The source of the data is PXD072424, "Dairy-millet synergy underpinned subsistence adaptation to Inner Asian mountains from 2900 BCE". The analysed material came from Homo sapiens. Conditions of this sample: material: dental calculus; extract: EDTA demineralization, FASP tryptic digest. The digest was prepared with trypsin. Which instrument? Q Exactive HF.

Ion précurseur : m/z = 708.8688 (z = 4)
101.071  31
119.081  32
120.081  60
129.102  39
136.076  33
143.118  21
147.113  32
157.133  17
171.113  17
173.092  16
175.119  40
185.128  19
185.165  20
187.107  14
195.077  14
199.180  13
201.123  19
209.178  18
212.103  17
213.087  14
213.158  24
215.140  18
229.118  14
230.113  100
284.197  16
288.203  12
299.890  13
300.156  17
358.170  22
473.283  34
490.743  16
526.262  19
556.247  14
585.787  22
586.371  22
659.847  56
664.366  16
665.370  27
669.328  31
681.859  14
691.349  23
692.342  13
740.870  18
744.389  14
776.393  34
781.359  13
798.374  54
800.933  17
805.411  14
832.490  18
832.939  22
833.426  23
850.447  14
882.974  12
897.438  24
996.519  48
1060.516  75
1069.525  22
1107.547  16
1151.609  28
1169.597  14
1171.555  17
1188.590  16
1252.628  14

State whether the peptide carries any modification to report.
Yes, the peptide has deamidation on Q15, carbamidomethylation on C21 and oxidation on M22.

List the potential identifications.
SVRPNDEVTAVLAVQ[Deamidated]TELKEC[Carbamidomethyl]M[Oxidation]VVK
Confidence: confident, 98%

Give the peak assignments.
y1 at 147.113, y6 at 781.359, y10 at 1252.628, y11^2+ at 691.349, y12^2+ at 740.870, y13^2+ at 776.393, y14^2+ at 832.939, b2 at 187.107, b6 at 669.328, b7 at 798.374, b8 at 897.438, b10 at 1069.525, y1-H2O at 129.102, y13-CH4SO^2+ at 744.389, y14-CH4SO^2+ at 800.933, y21-NH3^2+ at 1188.590, b9-H2O^2+ at 490.743, b10-H2O^2+ at 526.262, AVL internal at 284.197, AVQ[Deamidated] internal at 300.156

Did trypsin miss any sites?
The peptide has 1, after K19.

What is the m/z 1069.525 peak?
Ion b10 is the peak at m/z 1069.525: the first 10 residues (SVRPNDEVTA), charge 1+.

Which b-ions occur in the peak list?
b2, b6, b7, b8 and b10.

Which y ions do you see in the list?
y1, y6, y10, y11, y12, y13 and y14.